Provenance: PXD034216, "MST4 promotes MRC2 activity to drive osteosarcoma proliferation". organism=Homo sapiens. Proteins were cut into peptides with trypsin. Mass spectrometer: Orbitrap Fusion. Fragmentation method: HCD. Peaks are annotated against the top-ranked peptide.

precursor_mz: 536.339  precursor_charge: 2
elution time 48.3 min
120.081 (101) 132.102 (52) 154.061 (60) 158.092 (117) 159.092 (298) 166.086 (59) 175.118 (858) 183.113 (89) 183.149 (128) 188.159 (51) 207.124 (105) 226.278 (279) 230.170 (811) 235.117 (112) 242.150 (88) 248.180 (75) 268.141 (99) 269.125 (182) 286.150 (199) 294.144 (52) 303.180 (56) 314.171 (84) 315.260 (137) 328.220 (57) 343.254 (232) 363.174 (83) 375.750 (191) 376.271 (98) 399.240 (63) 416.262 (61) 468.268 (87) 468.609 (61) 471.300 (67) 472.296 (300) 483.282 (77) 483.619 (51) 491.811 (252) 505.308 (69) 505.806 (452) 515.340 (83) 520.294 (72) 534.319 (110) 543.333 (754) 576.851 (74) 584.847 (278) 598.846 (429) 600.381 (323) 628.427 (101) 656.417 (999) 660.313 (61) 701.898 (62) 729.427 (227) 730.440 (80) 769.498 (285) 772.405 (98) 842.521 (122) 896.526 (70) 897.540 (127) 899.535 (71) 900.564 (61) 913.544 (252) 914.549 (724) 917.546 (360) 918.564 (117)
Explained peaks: 175.12: y1; 303.18: y2; 416.26: y3; 600.38: y5; 729.43: y6; 343.25: b1; 472.30: b2; 543.33: b3; 656.42: b4; 769.50: b5; 158.09: y1-NH3; 286.15: y2-NH3; 399.24: y3-NH3; 315.26: a1; 515.34: a3; 314.17: int(EAL); 230.17: tag ion
Plausible peptides:
1) [+229.1629]-LEALLQR (confidence 98%)
Modifications: a TMT 6/10/11-plex tag on the N-terminus | Molecular formula: C45[13C]4H87N12[15N]O13 | Bond coverage: 6 of 6 | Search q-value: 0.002 | Precursor neutral mass: 1070.663 Da | Residues whose order the peaks leave open: none